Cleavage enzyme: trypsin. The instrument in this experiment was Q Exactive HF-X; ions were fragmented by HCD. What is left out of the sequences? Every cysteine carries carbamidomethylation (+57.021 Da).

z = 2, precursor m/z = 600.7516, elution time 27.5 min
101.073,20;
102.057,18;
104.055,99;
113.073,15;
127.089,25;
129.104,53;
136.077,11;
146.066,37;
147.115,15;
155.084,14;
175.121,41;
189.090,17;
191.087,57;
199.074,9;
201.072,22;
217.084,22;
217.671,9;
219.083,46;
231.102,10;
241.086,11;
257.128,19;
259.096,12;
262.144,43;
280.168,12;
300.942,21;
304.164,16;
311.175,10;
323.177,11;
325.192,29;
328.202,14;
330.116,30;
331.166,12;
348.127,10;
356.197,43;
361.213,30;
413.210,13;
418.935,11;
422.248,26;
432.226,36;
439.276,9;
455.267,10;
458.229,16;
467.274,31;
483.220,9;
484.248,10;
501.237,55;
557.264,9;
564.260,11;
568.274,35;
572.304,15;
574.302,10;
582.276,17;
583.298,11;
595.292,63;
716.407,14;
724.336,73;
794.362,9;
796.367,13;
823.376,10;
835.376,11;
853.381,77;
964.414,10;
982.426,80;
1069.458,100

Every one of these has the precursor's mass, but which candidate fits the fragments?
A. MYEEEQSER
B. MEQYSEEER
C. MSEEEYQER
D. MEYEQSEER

Result: C, MSEEEYQER. b and y ions matched to peaks: 3 for A, 3 for B, 10 for C and 3 for D.

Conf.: 0.99
Peak identities: 101.073 is Imm-Q | 102.057 is Imm-E | 104.055 is Imm-M | 136.077 is Imm-Y | 175.121 is y1 | 189.090 is int SE-CO | 191.087 is a2 | 199.074 is int SE-H2O | 201.072 is b2-H2O | 217.084 is int SE | 219.083 is b2 | 231.102 is int EE-CO | 241.086 is int EE-H2O | 259.096 is int EE | 304.164 is y2 | 330.116 is b3-H2O | 348.127 is b3 | 432.226 is y3 | 595.292 is y4 | 724.336 is y5 | 835.376 is y6-H2O | 853.381 is y6 | 964.414 is y7-H2O | 982.426 is y7 | 1069.458 is y8